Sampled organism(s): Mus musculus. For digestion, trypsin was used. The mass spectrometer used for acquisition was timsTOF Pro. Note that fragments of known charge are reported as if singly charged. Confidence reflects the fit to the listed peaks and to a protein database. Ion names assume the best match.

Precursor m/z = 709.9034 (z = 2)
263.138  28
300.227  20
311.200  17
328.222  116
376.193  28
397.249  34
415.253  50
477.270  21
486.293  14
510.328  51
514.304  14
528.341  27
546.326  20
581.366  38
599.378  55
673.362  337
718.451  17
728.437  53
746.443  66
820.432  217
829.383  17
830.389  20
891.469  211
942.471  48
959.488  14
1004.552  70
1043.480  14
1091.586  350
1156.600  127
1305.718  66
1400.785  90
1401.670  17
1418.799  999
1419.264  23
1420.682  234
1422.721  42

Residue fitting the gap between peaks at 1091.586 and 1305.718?
Measured gap 214.132 versus residue mass 214.132: a match to lysine (K) with hydroxyisobutyrylation.

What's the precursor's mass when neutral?
The value is 1417.792 Da, the product of (m/z − 1.00728) and 2.

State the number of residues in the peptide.
Peptide length = 13 residues.

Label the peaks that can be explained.
300.227 (a2), 311.200 (b2-17), 328.222 (b2), 376.193 (y4), 397.249 (b3-18), 415.253 (b3), 486.293 (K(+86.04)SIA internal), 510.328 (b4-18), 528.341 (b4), 581.366 (b5-18), 599.378 (b5), 673.362 (y7), 718.451 (a6), 728.437 (b6-18), 746.443 (b6), 820.432 (y8), 891.469 (y9), 1004.552 (y10), 1091.586 (y11), 1305.718 (y12), 1418.799 (precursor)

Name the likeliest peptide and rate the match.
1. LK(+86.04)SIAFPSIGSGR (0.90)

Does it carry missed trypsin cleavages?
None present.

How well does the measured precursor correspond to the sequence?
Error -0.5 ppm vs. calculated m/z 709.9037.

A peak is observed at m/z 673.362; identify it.
Identity of m/z 673.362: y7 - the last 7 residues (PSIGSGR), charge 1+.

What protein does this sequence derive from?
Core histone macro-H2A.1 (Macroh2a1, Q9QZQ8), residues 303 to 315.